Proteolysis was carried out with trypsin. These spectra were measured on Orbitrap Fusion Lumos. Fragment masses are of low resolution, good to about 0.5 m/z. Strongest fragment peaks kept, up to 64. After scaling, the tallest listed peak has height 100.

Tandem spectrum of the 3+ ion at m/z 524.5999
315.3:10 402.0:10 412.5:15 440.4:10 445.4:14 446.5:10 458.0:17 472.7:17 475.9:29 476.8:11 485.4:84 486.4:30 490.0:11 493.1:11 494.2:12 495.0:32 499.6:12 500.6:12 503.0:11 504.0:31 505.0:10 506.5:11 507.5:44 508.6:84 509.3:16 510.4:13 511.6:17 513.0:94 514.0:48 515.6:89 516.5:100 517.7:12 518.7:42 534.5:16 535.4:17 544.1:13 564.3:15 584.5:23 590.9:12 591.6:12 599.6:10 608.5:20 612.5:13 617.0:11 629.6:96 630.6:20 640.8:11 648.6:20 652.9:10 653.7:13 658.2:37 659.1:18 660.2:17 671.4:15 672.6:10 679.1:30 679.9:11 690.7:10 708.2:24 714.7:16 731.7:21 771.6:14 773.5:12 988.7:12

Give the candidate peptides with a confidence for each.
NTVPGDVSAM[Oxidation]VPGGVR
Estimated probability: 0.99
Also possible: nothing close

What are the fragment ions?
315.3 -> b3 | 402.0 -> y8^2+ | 412.5 -> b4 or b9-H2O^2+ | 445.4 -> y9^2+ | 485.4 -> y5 | 486.4 -> y5 isotope | 495.0 -> y10^2+ or b10^2+ | 518.7 -> parent-H2O^3+ | 584.5 -> y6 or b6 | 629.6 -> y13^2+ | 679.1 -> y14^2+ | 731.7 -> y7 | 988.7 -> y10 or b10

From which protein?
Serine hydroxymethyltransferase (SELMODRAFT_271551, D8SGB5), residues 432 to 447; the same sequence is also encoded elsewhere (other genes: 1).